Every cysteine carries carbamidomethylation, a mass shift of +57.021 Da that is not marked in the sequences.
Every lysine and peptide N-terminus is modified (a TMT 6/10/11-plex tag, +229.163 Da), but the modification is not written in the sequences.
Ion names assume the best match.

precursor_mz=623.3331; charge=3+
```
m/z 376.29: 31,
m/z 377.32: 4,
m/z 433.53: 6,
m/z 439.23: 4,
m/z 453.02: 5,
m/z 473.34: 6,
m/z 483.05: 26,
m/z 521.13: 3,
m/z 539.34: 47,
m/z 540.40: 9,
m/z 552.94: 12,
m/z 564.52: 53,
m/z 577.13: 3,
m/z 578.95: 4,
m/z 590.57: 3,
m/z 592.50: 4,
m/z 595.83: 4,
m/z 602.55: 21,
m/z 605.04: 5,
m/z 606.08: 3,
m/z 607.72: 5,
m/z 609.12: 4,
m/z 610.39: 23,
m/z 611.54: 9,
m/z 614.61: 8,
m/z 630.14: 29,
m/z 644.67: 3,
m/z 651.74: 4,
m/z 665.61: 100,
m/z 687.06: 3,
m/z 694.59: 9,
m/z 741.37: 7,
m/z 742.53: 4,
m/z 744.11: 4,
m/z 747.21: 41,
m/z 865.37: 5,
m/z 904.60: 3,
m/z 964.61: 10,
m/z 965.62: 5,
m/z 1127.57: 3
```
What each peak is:
376.29 → y1
539.34 → y2
610.39 → y3
741.37 → y4
904.60 → y5
865.37 → b6
964.61 → b7
483.05 → b7++
1127.57 → b8
564.52 → b8++
630.14 → b9++
665.61 → b10++
747.21 → b11++
377.32 → y1 iso1
540.40 → y2 iso1
611.54 → y3 iso1
742.53 → y4 iso1
965.62 → b7 iso1
Shortlist:
- GVNSFMVYMAYK (prob. 0.99)
Mods: only the fixed ones | Chemical formula: C81[13C]8H136N16[15N]2O21S2 | Precursor mass error: -0.2 ppm | Matched intensity: 76% | Bond coverage: 6 of 11 | Species: Homo sapiens | Measured neutral mass: 1866.977 Da

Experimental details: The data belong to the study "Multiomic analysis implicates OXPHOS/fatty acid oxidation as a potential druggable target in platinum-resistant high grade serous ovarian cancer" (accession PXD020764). The material is from Homo sapiens. The sample: material: cells; health: high grade serous ovarian cancer; extract: acetyl-lysine peptide enrichment (acetylome); multiplexed conditions: cell line pairs (platinum-sensitive and resistant), carboplatin 8 h, 24 h or vehicle, plus bridge channel. Digested with trypsin. The fragmentation method was CID, and the measurements were made on Orbitrap Fusion. Fragments were measured at unit resolution, so match them within 0.5 m/z.